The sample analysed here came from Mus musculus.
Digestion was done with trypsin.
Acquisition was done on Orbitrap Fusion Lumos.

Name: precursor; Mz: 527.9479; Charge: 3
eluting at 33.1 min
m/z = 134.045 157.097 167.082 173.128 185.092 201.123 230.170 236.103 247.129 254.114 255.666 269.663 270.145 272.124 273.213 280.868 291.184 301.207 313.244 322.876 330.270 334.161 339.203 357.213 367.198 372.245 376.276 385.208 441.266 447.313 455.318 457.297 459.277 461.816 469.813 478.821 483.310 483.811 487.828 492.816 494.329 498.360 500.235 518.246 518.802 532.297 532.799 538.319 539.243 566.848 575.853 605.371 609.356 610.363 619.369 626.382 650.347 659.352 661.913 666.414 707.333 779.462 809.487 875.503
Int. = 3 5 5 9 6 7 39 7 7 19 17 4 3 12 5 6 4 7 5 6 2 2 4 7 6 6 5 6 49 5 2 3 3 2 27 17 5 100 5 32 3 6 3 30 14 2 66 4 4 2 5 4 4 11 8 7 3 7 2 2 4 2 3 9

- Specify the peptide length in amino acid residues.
  11 residues long.

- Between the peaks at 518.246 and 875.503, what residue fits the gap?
  The observed gap, 357.257, agrees with the residue mass of lysine (K) with a TMT 6/10/11-plex tag, 357.258.

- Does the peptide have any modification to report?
  Yes, it is modified: a TMT 6/10/11-plex tag on the N-terminus, phosphorylation on S3 and a TMT 6/10/11-plex tag on K6.

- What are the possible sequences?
  (+229.16)-AAS(+79.97)PAK(+229.16)PSSLD
Confidence: firm, 99%

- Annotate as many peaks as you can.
  y1 = 134.045; y2 = 247.129; y3 = 334.161; y5 = 518.246; y6 = 875.503; b1 = 301.207; b2 = 372.245; b3 = 539.243; b5 = 707.333; b6 2+ = 532.799; y5-H2O = 500.235; b3-H3PO4 = 441.266; b4-H3PO4 = 538.319; b5-H3PO4 = 609.356; b6-H3PO4 2+ = 483.811; b8-H3PO4 2+ = 575.853; b9-H3PO4 2+ = 619.369; b9-H2O 2+ = 659.352; a1 = 273.213; internal-PS-CO = 157.097; internal-PS-H2O = 167.082; internal-SL-CO = 173.128; internal-PS = 185.092; internal-SL = 201.123; internal-PSS-H2O = 254.114; internal-PSS = 272.124; internal-PSSL = 385.208; internal-K(+229.16)P = 455.318; tag ion = 230.170